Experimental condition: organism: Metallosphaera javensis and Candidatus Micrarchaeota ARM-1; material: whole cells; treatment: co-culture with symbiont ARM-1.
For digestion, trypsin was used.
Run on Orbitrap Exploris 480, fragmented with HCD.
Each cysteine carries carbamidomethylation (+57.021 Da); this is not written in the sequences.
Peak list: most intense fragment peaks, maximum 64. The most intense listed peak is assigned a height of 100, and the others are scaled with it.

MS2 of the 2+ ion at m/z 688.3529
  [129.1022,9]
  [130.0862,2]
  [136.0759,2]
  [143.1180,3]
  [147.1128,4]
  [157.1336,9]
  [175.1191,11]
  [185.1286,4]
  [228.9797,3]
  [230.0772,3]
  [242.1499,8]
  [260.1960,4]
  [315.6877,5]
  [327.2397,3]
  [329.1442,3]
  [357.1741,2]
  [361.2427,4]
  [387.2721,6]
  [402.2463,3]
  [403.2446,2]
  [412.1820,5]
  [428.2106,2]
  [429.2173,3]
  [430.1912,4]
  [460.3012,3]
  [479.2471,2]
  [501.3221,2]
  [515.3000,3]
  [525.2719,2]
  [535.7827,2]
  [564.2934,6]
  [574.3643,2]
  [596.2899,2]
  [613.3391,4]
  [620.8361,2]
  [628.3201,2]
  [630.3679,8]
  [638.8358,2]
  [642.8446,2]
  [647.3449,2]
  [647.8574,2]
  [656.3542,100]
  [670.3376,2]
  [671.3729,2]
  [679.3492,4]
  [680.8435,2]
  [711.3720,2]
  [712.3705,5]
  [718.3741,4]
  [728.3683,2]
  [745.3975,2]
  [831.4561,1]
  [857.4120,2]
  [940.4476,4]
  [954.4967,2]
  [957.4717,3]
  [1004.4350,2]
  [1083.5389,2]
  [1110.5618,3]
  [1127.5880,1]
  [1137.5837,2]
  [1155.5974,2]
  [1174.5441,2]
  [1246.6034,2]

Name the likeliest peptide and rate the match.
AIGIM(+15.99)EDEGLRR (99%)

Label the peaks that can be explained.
a2 (157.1336), y1 (175.1191), b2 (185.1286), b3 (242.1499), y4 (501.3221), y10-CH4SO²⁺ (564.2934), y10²⁺ (596.2899), y5-NH3 (613.3391), y5 (630.3679), precursor-CH4SO²⁺ (656.3542), precursor-H2O²⁺ (679.3492), y6-NH3 (728.3683), y6 (745.3975), y7-NH3 (857.4120), y8-CH4SO (957.4717), b11-CH4SO (1137.5837), y10-NH3 (1174.5441)

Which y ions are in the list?
y1, y4, y5, y6 and y10.

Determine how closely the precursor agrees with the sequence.
Theoretical m/z = 688.3536, thus error = -0.9 ppm.

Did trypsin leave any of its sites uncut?
Cleavage did not occur after R11; the total is 1.

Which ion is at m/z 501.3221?
The annotation at m/z 501.3221 is y4, which stands for the last 4 residues (GLRR), charge 1+.